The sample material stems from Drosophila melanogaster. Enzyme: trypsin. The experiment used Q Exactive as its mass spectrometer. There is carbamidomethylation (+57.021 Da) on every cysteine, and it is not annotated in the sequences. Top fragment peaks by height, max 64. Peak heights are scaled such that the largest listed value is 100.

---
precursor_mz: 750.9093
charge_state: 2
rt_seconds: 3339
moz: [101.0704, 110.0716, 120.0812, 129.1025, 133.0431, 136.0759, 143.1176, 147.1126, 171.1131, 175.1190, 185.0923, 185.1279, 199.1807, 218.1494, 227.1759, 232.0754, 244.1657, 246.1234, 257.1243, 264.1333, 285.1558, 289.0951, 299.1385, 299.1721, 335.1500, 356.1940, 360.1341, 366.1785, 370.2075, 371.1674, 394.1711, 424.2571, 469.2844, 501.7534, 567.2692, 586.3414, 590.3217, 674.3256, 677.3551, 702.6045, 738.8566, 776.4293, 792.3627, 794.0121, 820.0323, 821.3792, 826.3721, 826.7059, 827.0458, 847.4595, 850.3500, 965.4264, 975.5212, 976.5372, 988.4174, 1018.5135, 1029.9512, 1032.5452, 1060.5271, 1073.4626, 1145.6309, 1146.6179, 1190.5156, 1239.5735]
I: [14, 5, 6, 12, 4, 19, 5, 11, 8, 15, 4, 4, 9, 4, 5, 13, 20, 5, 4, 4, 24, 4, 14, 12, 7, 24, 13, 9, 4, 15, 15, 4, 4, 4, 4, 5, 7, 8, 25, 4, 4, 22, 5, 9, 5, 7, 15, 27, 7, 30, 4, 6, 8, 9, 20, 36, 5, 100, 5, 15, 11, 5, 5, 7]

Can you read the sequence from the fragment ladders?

The neutral mass is 1499.804 Da for the 2+ precursor at m/z 750.9093.

y series, C-terminal residue first, counted from water plus a proton (19.018):
y1 175.1190: +156.1012 = R
y(n) 590.3217: +415.2027 = an unresolved gap
y(n) 677.3551: +87.0334 = S
y(n) 776.4293: +99.0742 = V
y(n) 847.4595: +71.0302 = A
y(n) 975.5212: +128.0617 = Q
y(n) 1032.5452: +57.0240 = G
y(n) 1145.6309: +113.0857 = L/I
The last y ion falls 355.18 short of MH+, which corresponds to an unresolved gap

From a start of one proton (1.007), the b ions read from the N-terminal end:
b2 171.1131: +170.1058 = a mass that would fit A + V, or G + L/I
b3 285.1558: +114.0427 = N
b4 356.1940: +71.0382 = A
b5 469.2844: +113.0904 = L/I

Sequence with mass gaps: (170.1058 Da)NALGQAVS(415.2027 Da)R. Each L may be isoleucine.

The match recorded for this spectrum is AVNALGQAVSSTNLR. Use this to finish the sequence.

AV accounts for the 170.1058 gap (calc. 170.106).
STNL accounts for the 415.2027 gap (calc. 415.207).
The whole peptide comes to 1499.806 Da, against 1499.804 measured.

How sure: 0.99
Annotated peaks:
imm. Q: 101.0704
a2+: 143.1176
b2+: 171.1131
y1+: 175.1190
GQA internal: 257.1243
b3+: 285.1558
NAL internal: 299.1721
b4+: 356.1940
ALGQ internal: 370.2075
b5+: 469.2844
y5+: 590.3217
y6+: 677.3551
y7+: 776.4293
y8+: 847.4595
y9+: 975.5212
y10+: 1032.5452
y11+: 1145.6309